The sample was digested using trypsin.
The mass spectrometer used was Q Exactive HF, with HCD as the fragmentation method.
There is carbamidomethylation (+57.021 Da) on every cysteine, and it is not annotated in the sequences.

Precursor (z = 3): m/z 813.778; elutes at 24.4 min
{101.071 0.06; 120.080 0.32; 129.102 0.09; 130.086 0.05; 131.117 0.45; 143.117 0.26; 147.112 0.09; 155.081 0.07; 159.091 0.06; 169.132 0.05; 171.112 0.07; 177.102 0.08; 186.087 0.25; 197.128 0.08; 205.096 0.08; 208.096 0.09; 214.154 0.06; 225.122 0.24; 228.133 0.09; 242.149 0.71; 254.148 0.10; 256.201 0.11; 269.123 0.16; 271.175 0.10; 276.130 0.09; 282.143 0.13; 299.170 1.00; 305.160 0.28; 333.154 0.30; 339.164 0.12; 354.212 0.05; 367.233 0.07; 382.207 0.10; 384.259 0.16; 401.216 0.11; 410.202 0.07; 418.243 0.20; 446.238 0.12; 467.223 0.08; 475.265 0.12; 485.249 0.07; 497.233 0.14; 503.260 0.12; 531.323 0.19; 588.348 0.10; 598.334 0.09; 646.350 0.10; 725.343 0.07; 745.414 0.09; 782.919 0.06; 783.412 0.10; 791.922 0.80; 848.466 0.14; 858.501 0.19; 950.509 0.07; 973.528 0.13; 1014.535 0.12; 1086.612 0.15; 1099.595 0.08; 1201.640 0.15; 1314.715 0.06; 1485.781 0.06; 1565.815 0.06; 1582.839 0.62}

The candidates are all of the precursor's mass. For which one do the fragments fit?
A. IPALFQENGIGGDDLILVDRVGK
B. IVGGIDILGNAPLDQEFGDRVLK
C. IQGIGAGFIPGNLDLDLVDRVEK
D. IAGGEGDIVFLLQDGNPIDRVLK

C, IQGIGAGFIPGNLDLDLVDRVEK. Matched b and y ions: 1 for A, 1 for B, 18 for C and 5 for D.

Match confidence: 0.99
Labelled peaks:
101.071	Imm-Q
120.080	Imm-F
129.102	y1-H2O
130.086	y1-NH3
143.117	internal GI-CO
147.112	y1
155.081	internal PG
171.112	internal GI
177.102	internal GF-CO
186.087	internal QG
205.096	internal GF
214.154	a2
225.122	b2-NH3
228.133	internal NL
242.149	b2
269.123	internal PGN
271.175	a3
282.143	b3-NH3
299.170	b3
333.154	internal GAGF
382.207	internal IPGN
497.233	internal PGNLD
531.323	y4
646.350	y5
745.414	y6
782.919	y14-H2O(2+)
783.412	y14-NH3(2+)
791.922	y14(2+)
848.466	y15(2+)
858.501	y7
950.509	y17(2+)
973.528	y8
1014.535	y19(2+)
1086.612	y9
1099.595	y21(2+)
1201.640	y10
1314.715	y11
1485.781	y13
1565.815	y14-NH3
1582.839	y14